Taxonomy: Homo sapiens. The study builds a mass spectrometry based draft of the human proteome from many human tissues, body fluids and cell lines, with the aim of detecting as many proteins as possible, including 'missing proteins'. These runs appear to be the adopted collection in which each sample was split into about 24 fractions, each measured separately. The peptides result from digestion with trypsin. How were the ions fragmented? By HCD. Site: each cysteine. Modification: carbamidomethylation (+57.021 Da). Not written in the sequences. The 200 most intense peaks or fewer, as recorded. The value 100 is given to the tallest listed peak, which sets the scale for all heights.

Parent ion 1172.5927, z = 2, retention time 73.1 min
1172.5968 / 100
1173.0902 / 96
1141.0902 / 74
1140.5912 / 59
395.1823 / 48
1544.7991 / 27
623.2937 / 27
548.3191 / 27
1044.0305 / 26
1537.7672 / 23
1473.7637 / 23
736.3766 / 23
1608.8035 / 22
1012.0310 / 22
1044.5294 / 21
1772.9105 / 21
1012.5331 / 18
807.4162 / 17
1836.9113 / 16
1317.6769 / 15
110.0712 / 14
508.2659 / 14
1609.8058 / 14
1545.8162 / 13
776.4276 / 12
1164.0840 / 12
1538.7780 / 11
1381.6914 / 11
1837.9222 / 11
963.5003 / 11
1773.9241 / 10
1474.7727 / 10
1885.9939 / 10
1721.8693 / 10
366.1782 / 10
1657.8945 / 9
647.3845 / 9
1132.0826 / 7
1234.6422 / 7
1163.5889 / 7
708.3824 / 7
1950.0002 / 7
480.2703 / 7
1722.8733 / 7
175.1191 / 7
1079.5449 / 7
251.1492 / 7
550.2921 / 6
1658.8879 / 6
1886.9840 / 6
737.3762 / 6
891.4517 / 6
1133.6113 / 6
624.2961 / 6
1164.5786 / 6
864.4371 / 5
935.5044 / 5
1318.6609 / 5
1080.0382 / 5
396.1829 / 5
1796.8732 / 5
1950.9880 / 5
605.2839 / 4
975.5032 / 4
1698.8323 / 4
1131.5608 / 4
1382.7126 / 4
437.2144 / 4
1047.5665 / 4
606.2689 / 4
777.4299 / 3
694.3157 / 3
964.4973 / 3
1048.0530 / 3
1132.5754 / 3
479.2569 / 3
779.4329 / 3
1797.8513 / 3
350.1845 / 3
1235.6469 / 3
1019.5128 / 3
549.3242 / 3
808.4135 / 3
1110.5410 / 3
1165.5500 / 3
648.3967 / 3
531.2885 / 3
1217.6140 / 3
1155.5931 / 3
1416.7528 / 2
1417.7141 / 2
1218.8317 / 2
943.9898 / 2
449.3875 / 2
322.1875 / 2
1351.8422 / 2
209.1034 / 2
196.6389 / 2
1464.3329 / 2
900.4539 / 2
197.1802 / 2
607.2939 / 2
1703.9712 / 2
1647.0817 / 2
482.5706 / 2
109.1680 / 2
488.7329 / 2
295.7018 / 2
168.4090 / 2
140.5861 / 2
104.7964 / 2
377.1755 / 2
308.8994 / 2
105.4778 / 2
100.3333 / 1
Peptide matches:
#1 WAHLDIAGVM[+15.9949]TNKDEVPYLR | 99%
Mods: oxidation on M10
Theoretical neutral mass: 2343.1682 Da
Mass error: +1.1 ppm
Matched intensity: 87%
Cleavages seen: 15 of 19
From protein: Cytosol aminopeptidase (LAP3, P28838)
Protein's organism: Homo sapiens
Order not shown by the fragments: T11-K13, P17-L19
Fragment ions: 175.1191 -> y1, 548.3191 -> y4, 647.3845 -> y5, 776.4276 -> y6, 891.4517 -> y7, 1234.6422 -> y10, 1537.7672 -> y13, 1608.8035 -> y14, 1836.9113 -> y16, 1950.0002 -> y17, 975.5032 -> y17^2+, 1044.0305 -> y18^2+, 1079.5449 -> y19^2+, 395.1823 -> b3, 508.2659 -> b4, 623.2937 -> b5, 736.3766 -> b6, 807.4162 -> b7, 864.4371 -> b8, 963.5003 -> b9, 1110.5410 -> b10, 1796.8732 -> b16, 531.2885 -> y4-NH3, 1217.6140 -> y10-NH3, 1317.6769 -> y11-CH4SO, 1416.7528 -> y12-CH4SO, 1473.7637 -> y13-CH4SO, 1544.7991 -> y14-CH4SO, 1657.8945 -> y15-CH4SO, 1772.9105 -> y16-CH4SO, 1885.9939 -> y17-CH4SO, 1012.0310 -> y18-CH4SO^2+, 377.1755 -> b3-H2O, 605.2839 -> b5-H2O, 480.2703 -> a4, 708.3824 -> a6, 935.5044 -> a9, 1140.5912 -> p-CH4SO^2+, 1163.5889 -> p-H2O^2+, 1164.0840 -> p-NH3^2+, 1172.5968 -> p^2+, 209.1034 -> AH internal, 251.1492 -> HL internal, 322.1875 -> AHL internal, 366.1782 -> HLD internal, 437.2144 -> AHLD internal, 110.0712 -> immonium H, 396.1829 -> b3 isotope, 549.3242 -> y4 isotope, 624.2961 -> b5 isotope, 737.3762 -> b6 isotope, 777.4299 -> y6 isotope, 808.4135 -> b7 isotope, 964.4973 -> b9 isotope, 1012.5331 -> y18-CH4SO^2+ isotope, 1044.5294 -> y18^2+ isotope, 1080.0382 -> y19^2+ isotope, 1141.0902 -> p-CH4SO^2+ isotope, 1164.5786 -> p-NH3^2+ isotope, 1173.0902 -> p^2+ isotope, 1235.6469 -> y10 isotope, 1474.7727 -> y13-CH4SO isotope, 1538.7780 -> y13 isotope, 1609.8058 -> y14 isotope, 1658.8879 -> y15-CH4SO isotope, 1773.9241 -> y16-CH4SO isotope, 1837.9222 -> y16 isotope, 1886.9840 -> y17-CH4SO isotope, 1950.9880 -> y17 isotope